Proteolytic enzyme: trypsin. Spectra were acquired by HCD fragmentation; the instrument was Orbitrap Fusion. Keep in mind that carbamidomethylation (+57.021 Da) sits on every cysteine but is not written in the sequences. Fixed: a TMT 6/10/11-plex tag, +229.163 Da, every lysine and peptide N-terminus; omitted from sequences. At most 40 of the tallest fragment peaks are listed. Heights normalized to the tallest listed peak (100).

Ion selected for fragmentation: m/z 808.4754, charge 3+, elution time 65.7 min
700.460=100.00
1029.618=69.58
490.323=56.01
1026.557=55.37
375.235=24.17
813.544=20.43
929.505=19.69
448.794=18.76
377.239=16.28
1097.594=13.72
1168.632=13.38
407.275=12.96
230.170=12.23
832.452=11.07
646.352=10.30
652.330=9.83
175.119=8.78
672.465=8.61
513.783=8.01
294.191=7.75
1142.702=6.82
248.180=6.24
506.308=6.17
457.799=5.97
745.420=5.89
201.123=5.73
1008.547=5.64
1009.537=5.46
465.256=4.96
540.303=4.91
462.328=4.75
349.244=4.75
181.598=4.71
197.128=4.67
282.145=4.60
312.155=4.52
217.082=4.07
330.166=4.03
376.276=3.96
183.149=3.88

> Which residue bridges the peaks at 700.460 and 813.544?
Observed 113.084, residue mass 113.084, matched to leucine or isoleucine (L/I).

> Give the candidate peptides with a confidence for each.
* FLPLITDILAAPPSVGVDISR, 99%

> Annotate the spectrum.
y1 at 175.119, y3 at 375.235, y6 at 646.352, y7 at 745.420, y8 at 832.452, y9 at 929.505, y9++ at 465.256, y10 at 1026.557, y10++ at 513.783, y11 at 1097.594, y12 at 1168.632, b1 at 377.239, b2 at 490.323, b4 at 700.460, b5 at 813.544, b7 at 1029.618, b8 at 1142.702, y10-H2O at 1008.547, y10-NH3 at 1009.537, a1 at 349.244, a2 at 462.328, a4 at 672.465, IS internal at 201.123, TD internal at 217.082, PPS internal at 282.145, ITD-H2O internal at 312.155, ITD internal at 330.166, PLITD internal at 540.303, tag ion at 230.170